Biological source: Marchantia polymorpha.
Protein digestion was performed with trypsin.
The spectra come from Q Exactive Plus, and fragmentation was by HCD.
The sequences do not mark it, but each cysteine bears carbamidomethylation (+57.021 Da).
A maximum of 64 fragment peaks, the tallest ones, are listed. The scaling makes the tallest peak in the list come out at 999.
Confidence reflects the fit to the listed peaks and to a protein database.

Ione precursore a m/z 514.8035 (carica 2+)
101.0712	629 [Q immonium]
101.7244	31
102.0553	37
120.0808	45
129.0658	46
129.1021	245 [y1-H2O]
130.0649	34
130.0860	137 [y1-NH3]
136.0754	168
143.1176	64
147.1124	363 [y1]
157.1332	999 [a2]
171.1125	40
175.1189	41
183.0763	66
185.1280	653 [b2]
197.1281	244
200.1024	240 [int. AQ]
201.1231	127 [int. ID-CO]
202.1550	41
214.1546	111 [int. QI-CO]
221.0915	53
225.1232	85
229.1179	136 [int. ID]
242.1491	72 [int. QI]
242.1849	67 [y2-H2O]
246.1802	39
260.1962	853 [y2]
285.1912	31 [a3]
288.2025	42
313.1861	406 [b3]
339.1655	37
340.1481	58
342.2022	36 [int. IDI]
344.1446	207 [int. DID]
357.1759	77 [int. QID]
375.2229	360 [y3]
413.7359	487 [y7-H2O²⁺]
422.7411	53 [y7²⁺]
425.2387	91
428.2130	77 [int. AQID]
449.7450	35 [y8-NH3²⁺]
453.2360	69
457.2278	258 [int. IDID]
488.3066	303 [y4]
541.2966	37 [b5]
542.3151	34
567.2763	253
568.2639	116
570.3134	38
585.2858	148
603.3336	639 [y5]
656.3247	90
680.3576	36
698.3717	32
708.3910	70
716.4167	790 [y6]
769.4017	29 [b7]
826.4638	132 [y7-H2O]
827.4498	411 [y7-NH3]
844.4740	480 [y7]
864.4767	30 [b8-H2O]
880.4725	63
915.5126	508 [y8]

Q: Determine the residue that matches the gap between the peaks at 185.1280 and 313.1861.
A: The peaks are 128.0581 apart, matching glutamine (Q) with residue mass 128.0586.

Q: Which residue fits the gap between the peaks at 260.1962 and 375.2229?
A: Gap 115.0267: aspartate (D), residue mass 115.0269.

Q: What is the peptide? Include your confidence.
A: LAQIDIDIK, confident

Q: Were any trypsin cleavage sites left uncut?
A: Count: 0.